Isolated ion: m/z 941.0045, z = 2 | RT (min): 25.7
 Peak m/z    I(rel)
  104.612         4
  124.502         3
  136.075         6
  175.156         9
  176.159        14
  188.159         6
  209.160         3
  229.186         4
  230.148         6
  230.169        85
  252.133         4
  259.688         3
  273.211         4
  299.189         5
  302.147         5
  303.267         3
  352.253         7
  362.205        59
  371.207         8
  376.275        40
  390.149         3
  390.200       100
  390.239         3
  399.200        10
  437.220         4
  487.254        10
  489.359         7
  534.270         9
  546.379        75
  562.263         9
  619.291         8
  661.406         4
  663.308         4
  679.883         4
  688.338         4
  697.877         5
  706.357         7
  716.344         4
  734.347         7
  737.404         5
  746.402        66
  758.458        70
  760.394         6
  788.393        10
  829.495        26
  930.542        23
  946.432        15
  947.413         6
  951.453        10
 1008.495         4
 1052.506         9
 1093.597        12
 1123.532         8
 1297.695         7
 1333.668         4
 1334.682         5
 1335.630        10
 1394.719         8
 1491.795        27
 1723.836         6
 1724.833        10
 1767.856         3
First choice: (+229.16)-C(+57.02)PPGFYTAPDGLK(+229.16)
Estimated confidence: very high, 99%
Chemical formula: C81[13C]8H135N17[15N]2O23S; Precursor mass error: +1.9 ppm; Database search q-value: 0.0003; Protein: Fibrillin-1 (FBN1, A0A8V0ZDK1); Position in protein: 318-330; Protein's organism: Gallus gallus
Fragment annotation: [(376.28, "y1"), (489.36, "y2"), (546.38, "y3"), (661.41, "y4"), (758.46, "y5"), (829.50, "y6"), (930.54, "y7"), (1093.60, "y8"), (1297.70, "y10"), (697.88, "y11(2+)"), (1491.80, "y12"), (746.40, "y12(2+)"), (390.20, "b1"), (487.25, "b2"), (788.39, "b5"), (951.45, "b6"), (1052.51, "b7"), (1123.53, "b8"), (1335.63, "b10"), (737.40, "y12-H2O(2+)"), (362.21, "a1"), (760.39, "a5"), (252.13, "internal-PPG"), (302.15, "internal-PGF"), (399.20, "internal-PPGF"), (562.26, "internal-PPGFY"), (663.31, "internal-PPGFYT"), (136.08, "imm. Y"), (230.17, "whole tag")]

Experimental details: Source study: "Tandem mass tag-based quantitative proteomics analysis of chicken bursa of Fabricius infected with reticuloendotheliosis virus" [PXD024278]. Sample source (organism): Gallus gallus. Experimental condition: strain: specific-pathogen-free chicken; material: bursa of Fabricius; fraction: 5. The digestion used trypsin. For these measurements the instrument was Q Exactive Plus and fragmentation was done by HCD.